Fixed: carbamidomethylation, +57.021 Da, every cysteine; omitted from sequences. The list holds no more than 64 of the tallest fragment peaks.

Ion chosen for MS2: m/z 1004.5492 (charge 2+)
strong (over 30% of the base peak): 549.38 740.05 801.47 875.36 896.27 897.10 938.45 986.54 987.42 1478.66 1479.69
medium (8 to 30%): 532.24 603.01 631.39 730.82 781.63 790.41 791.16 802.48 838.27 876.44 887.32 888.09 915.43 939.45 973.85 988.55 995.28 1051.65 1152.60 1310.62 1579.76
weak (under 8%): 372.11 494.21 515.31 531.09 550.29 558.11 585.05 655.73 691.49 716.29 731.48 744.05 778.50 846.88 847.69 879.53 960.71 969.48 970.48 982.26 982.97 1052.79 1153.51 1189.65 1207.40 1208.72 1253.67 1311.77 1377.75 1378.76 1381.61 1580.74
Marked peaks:
  494.21 y4
  631.39 y5 +H
  801.47 y7 +GL
  938.45 y8 +H
  1051.65 y9 +I
  1152.60 y10 +T
  1253.67 y11 +T
  1310.62 y12 +G
  655.73 y12 2+
  1381.61 y13 +A
  691.49 y13 2+
  1478.66 y14 +P
  740.05 y14 2+
  1579.76 y15 +T
  790.41 y15 2+
  846.88 y16 2+ +L
  896.27 y17 2+ +V
  1207.40 b12
  1377.75 b14 +GL
  730.82 y14-H2O 2+
  781.63 y15-H2O 2+
  1189.65 b12-H2O
  838.27 b9-H2O or y16-H2O 2+
  995.28 precursor-H2O 2+
  802.48 y7 13C
  1052.79 y9 13C
  1153.51 y10 13C
  1311.77 y12 13C
  1378.76 b14 13C
  1479.69 y14 13C
  1580.74 y15 13C
Sequence: TDVLTPAGTTIHGLHALER[Label:13C(6)] 99%
Modifications: a heavy SILAC label on R19
Calculated monoisotopic mass: 2007.0845 Da
Mass error: -0.3 ppm
Matched intensity: 47%
Cleavages seen: 13 of 18
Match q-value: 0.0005
Protein match: Pyrroline-5-carboxylate reductase 3 (Pycr3, Q9DCC4)
Location: 232-250
Precursor neutral mass: 2007.084 Da
Stretches of unproven order: T1-D2, G13-L14, A16-R19

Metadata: Organism(s): Mus musculus. The sample: strain: TtT/GF; material: cultured cells; silac mix: vehicle (light) and TGFβ (heavy); fraction: fraction 12. Digestion of the proteins employed trypsin. Tandem mass spectra were obtained on LTQ Orbitrap. MS2 resolution: low (0.5 m/z tolerance).